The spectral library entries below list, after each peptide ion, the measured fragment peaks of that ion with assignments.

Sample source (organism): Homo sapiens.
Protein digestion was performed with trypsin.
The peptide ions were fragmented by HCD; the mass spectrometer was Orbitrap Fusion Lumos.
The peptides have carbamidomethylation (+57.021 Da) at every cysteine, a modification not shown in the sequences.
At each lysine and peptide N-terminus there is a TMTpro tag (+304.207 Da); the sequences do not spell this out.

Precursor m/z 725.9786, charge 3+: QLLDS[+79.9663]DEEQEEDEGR
110.07  78
157.10  60
158.09  88 (y1-NH3+)
167.08  60
175.12  212 (y1+)
185.06  60
185.09  84
227.10  79
228.10  98
230.17  144
232.14  296 (y2+)
233.18  92
240.10  100
241.08  151 (internal EE-H2O)
245.08  81 (internal DE)
259.09  94 (internal EE)
300.08  224
304.16  61
305.21  409 (cleaved tag)
322.24  60
323.23  63
330.21  63
343.17  78 (y3-H2O+)
361.18  433 (y3+)
373.72  70
388.29  232
405.28  110 (a1+)
408.22  104
429.13  102
433.27  999 (b1+)
451.32  185
456.23  384
476.21  205 (y4+)
481.24  63
518.36  139 (a2+)
527.30  83
539.32  183
546.36  919 (b2+)
549.61  141
555.29  146
559.28  99
582.27  65
587.24  78 (y5-H2O+)
605.25  261 (y5+)
628.31  636
631.45  68 (a3+)
635.40  101
659.44  476 (b3+)
704.43  74
716.28  76 (y6-H2O+)
734.29  271 (y6+)
749.39  91
774.47  77 (b4+)
823.91  180
844.34  60 (y7-H2O+)
845.33  165 (y7-NH3+)
862.35  168 (y7+)
958.52  117 (b6-H3PO4+)
962.43  96
973.38  60 (y8-H2O+)
991.40  99 (y8+)
992.40  111 (y8+ iso1)
1088.56  62
1420.51  68
Match confidence: confident, 99%

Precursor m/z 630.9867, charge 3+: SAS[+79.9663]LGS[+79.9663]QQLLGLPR
110.07  129
120.08  583
136.08  314
141.10  115
144.08  146
148.22  142
148.23  276
148.24  222
153.10  180
169.13  188
175.12  241 (y1+)
177.10  133
181.58  355
183.15  157
197.13  250
217.13  238
226.12  121
230.17  214
241.08  143
252.13  174
255.11  199
255.15  465 (y2-NH3+)
272.17  345 (y2+)
296.20  171
305.21  495 (cleaved tag)
309.20  610
316.21  158
323.22  123
348.21  308
348.26  157
376.25  671
385.73  156
388.29  331
392.25  136 (b1+)
393.28  200
394.73  669
418.30  383
442.28  658 (y4+)
450.25  579
451.32  770
458.76  326
476.32  112
504.31  939
505.77  242
514.28  392
531.38  107
534.36  154
539.80  151
548.37  179
555.36  999 (y5+)
598.36  128
617.39  253
645.39  573 (b4-H3PO4+)
668.45  648 (y6+)
695.41  253
702.41  125 (b5-H3PO4+)
748.43  109
779.48  169 (y7-NH3+)
796.51  291 (y7+)
805.45  146
806.45  156
899.49  211
907.53  126 (y8-NH3+)
1387.99  117
Match confidence: confident, 99%